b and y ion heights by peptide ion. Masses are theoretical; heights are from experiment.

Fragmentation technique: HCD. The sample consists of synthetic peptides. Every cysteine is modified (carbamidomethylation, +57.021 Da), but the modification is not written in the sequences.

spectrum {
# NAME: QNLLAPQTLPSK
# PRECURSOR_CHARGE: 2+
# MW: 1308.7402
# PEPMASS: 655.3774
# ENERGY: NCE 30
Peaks
147.113: 4 "y1"; 234.145: 5 "y2"; 243.109: 32 "b2"; 331.198: 55 "y3";
356.193: 28 "b3"; 385.724: 10 "y7^2"; 421.243: 2 "y8^2"; 444.282: 7 "y4";
469.277: 5 "b4"; 540.314: 4 "b5"; 545.329: 8 "y5"; 637.367: 2 "b6";
673.388: 2 "y6"; 770.441: 100 "y7"; 841.478: 58 "y8"; 954.562: 33 "y9";
1067.646: 18 "y10"; 1181.689: 2 "y11"
}

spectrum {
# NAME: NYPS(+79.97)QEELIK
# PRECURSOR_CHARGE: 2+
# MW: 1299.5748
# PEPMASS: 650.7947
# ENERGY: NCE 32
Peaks
147.113: 21 "y1"; 260.197: 10 "y2"; 278.114: 17 "b2"; 373.281: 8 "y3";
375.166: 4 "b3"; 502.324: 11 "y4"; 512.242: 100 "y8^2"; 593.773: 8 "y9^2";
631.366: 8 "y5"; 759.425: 8 "y6"; 1023.476: 14 "y8"
}

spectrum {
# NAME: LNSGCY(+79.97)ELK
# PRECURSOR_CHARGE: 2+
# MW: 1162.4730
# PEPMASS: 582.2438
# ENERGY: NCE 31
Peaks
147.113: 16 "y1"; 228.134: 40 "b2"; 260.197: 14 "y2"; 315.166: 6 "b3";
372.188: 2 "b4"; 389.239: 5 "y3"; 396.654: 4 "y5^2"; 425.164: 5 "y6^2";
468.680: 12 "y7^2"; 525.702: 6 "y8^2"; 632.269: 18 "y4"; 792.300: 19 "y5";
849.321: 46 "y6"; 904.291: 2 "b7"; 936.353: 100 "y7"; 1050.396: 28 "y8"
}

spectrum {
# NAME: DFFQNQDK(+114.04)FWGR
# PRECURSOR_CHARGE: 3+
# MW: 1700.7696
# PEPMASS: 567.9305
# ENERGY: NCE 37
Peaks
175.119: 27 "y1"; 232.140: 67 "y2"; 263.103: 34 "b2"; 283.148: 3 "y4^2";
404.217: 4 "y5^2"; 410.171: 3 "b3"; 418.220: 93 "y3"; 525.759: 4 "y7^2";
565.288: 100 "y4"; 582.781: 3 "y8^2"; 807.426: 37 "y5"; 922.453: 38 "y6";
1050.512: 20 "y7"; 1164.554: 41 "y8"
}

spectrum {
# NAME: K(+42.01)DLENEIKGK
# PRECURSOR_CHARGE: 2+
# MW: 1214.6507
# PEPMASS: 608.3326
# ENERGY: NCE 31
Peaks
147.113: 8 "y1"; 204.134: 82 "y2"; 286.140: 100 "b2"; 332.229: 65 "y3";
399.224: 46 "b3"; 445.313: 31 "y4"; 465.766: 6 "y8^2"; 528.266: 17 "b4";
574.356: 11 "y5"; 642.309: 7 "b5"; 688.399: 47 "y6"; 771.352: 26 "b6";
817.441: 51 "y7"; 884.436: 8 "b7"; 930.525: 89 "y8"; 1045.552: 62 "y9";
1069.552: 5 "b9"
}

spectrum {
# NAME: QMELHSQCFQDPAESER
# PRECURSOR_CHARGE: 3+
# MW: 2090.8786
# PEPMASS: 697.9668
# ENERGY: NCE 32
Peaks
175.119: 7 "y1"; 260.106: 2 "b2"; 304.162: 1 "y2"; 344.667: 19 "y6^2";
389.149: 1 "b3"; 391.194: 8 "y3"; 402.180: 1 "y7^2"; 427.695: 3 "b7^2";
502.233: 1 "b4"; 507.710: 2 "b8^2"; 520.236: 10 "y4"; 581.244: 2 "b9^2";
591.273: 13 "y5"; 639.292: 2 "b5"; 688.326: 100 "y6"; 726.324: 4 "b6";
795.834: 2 "y13^2"; 803.353: 21 "y7"; 854.383: 2 "b7"; 916.897: 1 "y15^2";
931.412: 10 "y8"; 1014.413: 1 "b8"; 1078.480: 5 "y9"; 1161.482: 1 "b9";
1238.511: 3 "y10"; 1453.601: 2 "y12"
}

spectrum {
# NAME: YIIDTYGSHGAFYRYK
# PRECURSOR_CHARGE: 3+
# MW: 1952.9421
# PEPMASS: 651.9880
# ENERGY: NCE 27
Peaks
277.155: 22 "b2"; 390.239: 1 "b3"; 521.267: 1 "y8^2"; 593.294: 4 "y10^2";
674.825: 6 "y11^2"; 725.349: 16 "y12^2"; 776.409: 2 "y5"; 782.863: 30 "y13^2";
839.405: 100 "y14^2"; 895.947: 6 "y15^2"; 904.468: 4 "y7"; 1041.526: 1 "y8";
1185.580: 1 "y10"
}

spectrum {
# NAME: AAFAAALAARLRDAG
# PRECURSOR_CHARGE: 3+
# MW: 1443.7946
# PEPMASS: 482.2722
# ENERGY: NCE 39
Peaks
143.081: 41 "b2"; 147.076: 1 "y2"; 290.150: 32 "b3"; 361.187: 8 "b4";
415.236: 5 "y8^2"; 418.204: 3 "y4"; 432.224: 2 "b5"; 471.778: 9 "y9^2";
507.296: 24 "y10^2"; 514.306: 2 "b11^2"; 531.289: 8 "y5"; 542.815: 79 "y11^2";
578.333: 100 "y12^2"; 651.867: 48 "y13^2"; 687.382: 10 "b8"; 758.420: 2 "b9";
829.464: 3 "y8"; 942.548: 2 "y9"; 1013.585: 2 "y10"; 1084.622: 2 "y11"
}

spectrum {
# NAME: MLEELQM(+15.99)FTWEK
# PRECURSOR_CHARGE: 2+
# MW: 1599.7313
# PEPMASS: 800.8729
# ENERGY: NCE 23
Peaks
147.113: 29 "y1"; 245.132: 90 "b2"; 276.155: 42 "y2"; 374.174: 58 "b3";
462.235: 68 "y3"; 493.226: 3 "y7^2"; 503.217: 61 "b4"; 549.768: 6 "y8^2";
563.282: 52 "y4"; 614.289: 3 "y9^2"; 616.301: 45 "b5"; 678.811: 58 "y10^2";
710.351: 45 "y5"; 735.353: 29 "y11^2"; 744.360: 23 "b6"; 857.386: 61 "y6";
891.395: 19 "b7"; 985.445: 100 "y7"; 1038.464: 16 "b8"; 1098.529: 55 "y8";
1139.511: 19 "b9"; 1227.571: 58 "y9"; 1325.590: 6 "b10"; 1356.614: 61 "y10";
1454.633: 10 "b11"; 1469.698: 6 "y11"
}

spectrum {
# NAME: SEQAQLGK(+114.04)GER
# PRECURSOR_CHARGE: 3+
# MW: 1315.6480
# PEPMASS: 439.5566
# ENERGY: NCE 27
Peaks
175.119: 11 "y1"; 217.082: 54 "b2"; 302.164: 16 "y4^2"; 304.162: 4 "y2";
330.675: 19 "y5^2"; 345.140: 14 "b3"; 361.183: 53 "y3"; 387.217: 24 "y6^2";
416.178: 11 "b4"; 451.246: 8 "y7^2"; 486.765: 22 "y8^2"; 544.236: 8 "b5";
550.794: 17 "y9^2"; 603.321: 25 "y4"; 615.315: 4 "y10^2"; 657.320: 3 "b6";
660.342: 100 "y5"; 773.426: 56 "y6"; 901.485: 17 "y7"; 972.522: 6 "y8"
}

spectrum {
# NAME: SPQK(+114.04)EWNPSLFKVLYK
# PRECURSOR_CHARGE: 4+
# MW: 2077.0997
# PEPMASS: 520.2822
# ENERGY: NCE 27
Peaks
147.113: 10 "y1"; 185.092: 11 "b2"; 261.668: 2 "y4^2"; 278.148: 2 "b4^2";
310.176: 5 "y2"; 313.151: 2 "b3"; 342.669: 2 "b5^2"; 365.558: 14 "y9^3";
399.250: 2 "y6^2"; 423.260: 2 "y3"; 435.709: 5 "b6^2"; 455.792: 4 "y7^2";
492.730: 8 "b7^2"; 499.308: 6 "y8^2"; 522.329: 6 "y4"; 547.834: 100 "y9^2";
555.289: 3 "b4"; 589.326: 3 "y13^3"; 604.856: 25 "y10^2"; 632.012: 5 "y14^3";
664.363: 6 "y15^3"; 684.331: 7 "b5"; 697.895: 13 "y11^2"; 762.417: 5 "y12^2";
797.492: 12 "y6"; 870.410: 4 "b6"; 910.576: 3 "y7"; 997.608: 6 "y8";
1094.661: 8 "y9"
}

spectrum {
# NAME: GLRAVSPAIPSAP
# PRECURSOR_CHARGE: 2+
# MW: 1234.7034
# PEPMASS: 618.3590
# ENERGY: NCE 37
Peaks
116.071: 61 "y1"; 187.108: 40 "y2"; 274.140: 48 "y3"; 327.214: 4 "b3";
341.206: 6 "b7^2"; 371.193: 42 "y4"; 376.724: 5 "b8^2"; 433.266: 3 "b9^2";
481.793: 3 "b10^2"; 497.319: 4 "b5"; 584.352: 8 "b6"; 752.441: 89 "b8";
865.525: 100 "b9"; 1049.610: 6 "b11"; 1120.647: 9 "b12"
}

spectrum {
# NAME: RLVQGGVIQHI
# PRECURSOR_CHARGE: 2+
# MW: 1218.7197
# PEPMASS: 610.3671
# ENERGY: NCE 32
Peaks
132.102: 3 "y1"; 269.161: 59 "y2"; 270.192: 1 "b2"; 355.719: 3 "b7^2";
369.261: 2 "b3"; 397.219: 3 "y3"; 412.261: 3 "b8^2"; 476.290: 1 "b9^2";
497.319: 2 "b4"; 510.303: 2 "y4"; 544.820: 19 "b10^2"; 611.362: 10 "b6";
666.393: 1 "y6"; 710.431: 43 "b7"; 823.515: 44 "b8"; 951.573: 100 "b9";
1088.632: 2 "b10"
}

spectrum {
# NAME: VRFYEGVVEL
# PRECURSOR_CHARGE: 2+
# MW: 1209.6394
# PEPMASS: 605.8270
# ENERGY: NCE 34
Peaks
132.102: 20 "y1"; 256.177: 2 "b2"; 261.145: 6 "y2"; 360.213: 2 "y3";
376.690: 2 "b6^2"; 426.224: 2 "b7^2"; 566.309: 2 "b4"; 695.351: 10 "b5";
752.373: 46 "b6"; 851.441: 100 "b7"; 950.509: 52 "b8"; 1079.552: 24 "b9"
}